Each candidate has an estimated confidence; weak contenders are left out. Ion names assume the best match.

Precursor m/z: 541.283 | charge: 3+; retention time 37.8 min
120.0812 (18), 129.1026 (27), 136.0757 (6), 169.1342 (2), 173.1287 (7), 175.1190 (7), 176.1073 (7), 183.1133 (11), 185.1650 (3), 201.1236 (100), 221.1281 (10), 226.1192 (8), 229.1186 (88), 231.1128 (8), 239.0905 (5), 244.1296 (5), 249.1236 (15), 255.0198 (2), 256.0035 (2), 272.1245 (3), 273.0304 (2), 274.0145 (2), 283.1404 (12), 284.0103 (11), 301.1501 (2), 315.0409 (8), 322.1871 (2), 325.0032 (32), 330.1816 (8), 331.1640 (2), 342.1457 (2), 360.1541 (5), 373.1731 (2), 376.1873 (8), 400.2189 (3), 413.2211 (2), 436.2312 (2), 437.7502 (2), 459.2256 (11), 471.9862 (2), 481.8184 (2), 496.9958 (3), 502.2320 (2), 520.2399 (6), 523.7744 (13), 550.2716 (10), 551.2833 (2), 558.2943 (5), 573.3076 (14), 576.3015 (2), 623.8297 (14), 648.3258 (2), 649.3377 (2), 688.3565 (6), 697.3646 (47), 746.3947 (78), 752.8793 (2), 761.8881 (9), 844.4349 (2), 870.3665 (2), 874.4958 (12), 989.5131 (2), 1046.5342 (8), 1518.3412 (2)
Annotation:
* 175.1190 = y1
* 322.1871 = y2
* 436.2312 = y3
* 550.2716 = y4
* 649.3377 = y5
* 746.3947 = y6
* 874.4958 = y7
* 437.7502 = y7++
* 989.5131 = y8
* 1046.5342 = y9
* 523.7744 = y9++
* 573.3076 = y10++
* 623.8297 = y11++
* 697.3646 = y12++
* 761.8881 = y13++
* 229.1186 = b2
* 376.1873 = b3
* 576.3015 = b5
* 688.3565 = y12-H2O++
* 752.8793 = y13-H2O++
* 459.2256 = b4-H2O
* 558.2943 = b5-H2O
* 201.1236 = a2
* 221.1281 = int. FT-CO
* 231.1128 = int. FT-H2O
* 244.1296 = int. DK
* 249.1236 = int. FT
* 272.1245 = int. VGD
* 301.1501 = int. GDK
* 373.1731 = int. TVGD
* 400.2189 = int. VGDK
* 120.0812 = immonium F
Likeliest peptide: VEFTVGDKPVNNFR
Reliability: very high, 99%
Alternative assignments: n/a
Mods: none; Share of listed intensity explained: 73%; Bond coverage: 13 of 13; Protein: Protein unc-119 homolog A (UNC119, Q13432); Protein's organism: Homo sapiens; Precursor neutral mass: 1620.827 Da

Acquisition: This one is from Homo sapiens. Method used for fragmentation: HCD.